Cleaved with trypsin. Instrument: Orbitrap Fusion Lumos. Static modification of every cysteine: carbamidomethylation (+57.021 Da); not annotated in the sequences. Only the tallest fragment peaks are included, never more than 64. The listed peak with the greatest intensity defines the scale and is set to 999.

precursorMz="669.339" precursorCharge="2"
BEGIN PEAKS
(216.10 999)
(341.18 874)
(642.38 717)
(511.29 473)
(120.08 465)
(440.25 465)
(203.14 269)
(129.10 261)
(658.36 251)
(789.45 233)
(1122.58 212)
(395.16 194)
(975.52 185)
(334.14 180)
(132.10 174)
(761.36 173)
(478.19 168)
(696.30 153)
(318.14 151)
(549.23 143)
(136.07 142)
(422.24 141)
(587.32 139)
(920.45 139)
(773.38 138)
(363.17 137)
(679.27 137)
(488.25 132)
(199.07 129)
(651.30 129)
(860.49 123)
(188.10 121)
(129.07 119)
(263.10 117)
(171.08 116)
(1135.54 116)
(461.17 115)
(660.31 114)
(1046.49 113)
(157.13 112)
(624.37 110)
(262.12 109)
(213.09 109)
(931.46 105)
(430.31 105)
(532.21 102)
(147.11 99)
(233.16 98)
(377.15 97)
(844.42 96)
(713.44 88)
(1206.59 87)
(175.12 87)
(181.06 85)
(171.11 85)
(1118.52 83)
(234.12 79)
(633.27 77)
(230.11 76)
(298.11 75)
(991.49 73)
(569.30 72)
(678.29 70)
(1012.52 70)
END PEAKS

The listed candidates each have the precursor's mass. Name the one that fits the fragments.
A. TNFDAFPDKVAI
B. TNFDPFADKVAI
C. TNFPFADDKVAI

It's A: TNFDAFPDKVAI.

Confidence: secure
What each peak is: 132.10: y1+, 203.14: y2+, 430.31: y4+, 642.38: y6+, 789.45: y7+, 860.49: y8+, 975.52: y9+, 1122.58: y10+, 216.10: b2+, 363.17: b3+, 478.19: b4+, 549.23: b5+, 696.30: b6+, 1135.54: b10+, 1206.59: b11+, 624.37: y6-H2O+, 422.24: y8-NH3++, 199.07: b2-NH3+, 461.17: b4-NH3+, 678.29: b6-H2O+, 679.27: b6-NH3+, 1118.52: b10-NH3+, 188.10: a2+, 171.11: int(VA), 213.09: int(PD), 234.12: int(NF-CO), 262.12: int(NF), 263.10: int(FD), 334.14: int(FDA), 341.18: int(PDK), 377.15: int(NFD), 440.25: int(PDKV), 488.25: int(FPDK), 511.29: int(PDKVA), 120.08: imm F